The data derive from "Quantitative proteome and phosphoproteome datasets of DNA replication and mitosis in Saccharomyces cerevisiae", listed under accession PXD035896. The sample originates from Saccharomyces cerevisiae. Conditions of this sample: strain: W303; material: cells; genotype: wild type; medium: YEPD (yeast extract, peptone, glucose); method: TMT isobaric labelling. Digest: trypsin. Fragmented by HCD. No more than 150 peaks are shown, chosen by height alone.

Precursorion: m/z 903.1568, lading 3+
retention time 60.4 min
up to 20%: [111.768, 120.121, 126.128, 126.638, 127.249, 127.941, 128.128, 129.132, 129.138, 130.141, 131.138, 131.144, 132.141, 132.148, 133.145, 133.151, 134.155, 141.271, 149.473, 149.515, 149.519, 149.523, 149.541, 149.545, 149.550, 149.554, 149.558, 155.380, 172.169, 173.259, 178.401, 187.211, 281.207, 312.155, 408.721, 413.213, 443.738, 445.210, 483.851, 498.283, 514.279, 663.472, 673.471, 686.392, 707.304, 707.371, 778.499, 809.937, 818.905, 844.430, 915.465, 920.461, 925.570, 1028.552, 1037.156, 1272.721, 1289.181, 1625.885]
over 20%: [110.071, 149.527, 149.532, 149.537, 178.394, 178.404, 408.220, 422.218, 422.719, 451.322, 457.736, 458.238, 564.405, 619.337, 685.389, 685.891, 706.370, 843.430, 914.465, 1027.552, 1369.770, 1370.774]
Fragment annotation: y1 +K[TMTpro] (451.32) | y2 +L (564.41) | y3 +V (663.47) | y4 +D (778.50) | y5 +F (925.57) | y8 +PSY (1272.72) | y9 +P (1369.77) | y9++ (685.39) | b4 (619.34) | b5 +S (706.37) | b6 +H (843.43) | b6++ (422.22) | b7 +A (914.47) | b7++ (457.74) | b8 +I (1027.55) | b8++ (514.28) | b6-H2O++ (413.21) | internal PVD (312.16) | internal PPSY (445.21) | internal PPSYFD (707.30) | immonium H (110.07) | reporter (126.13) | reporter (128.13) | reporter (129.13) | reporter (129.14) | reporter (130.14) | reporter (131.14) | reporter (131.14) | reporter (132.14) | reporter (132.15) | reporter (133.15) | reporter (133.15) | reporter (134.16) | b6++ isotope (422.72) | b7++ isotope (458.24) | y9++ isotope (685.89) | y9++ 2nd isotope (686.39) | b5 isotope (707.37) | b6 isotope (844.43) | b7 isotope (915.47) | b8 isotope (1028.55) | y9 isotope (1370.77)
Peptide candidates:
1. [TMTpro]-GAADSHAIPVDPPSYFDVLK[TMTpro] (0.99)
Modifications: a TMTpro tag on the N-terminus and a TMTpro tag on K20 | Theoretical neutral mass: 2706.4514 Da | Bond coverage: 12 of 19 | Species: Saccharomyces cerevisiae | Order not shown by the fragments: G1-D4, P9-D11, P13-Y15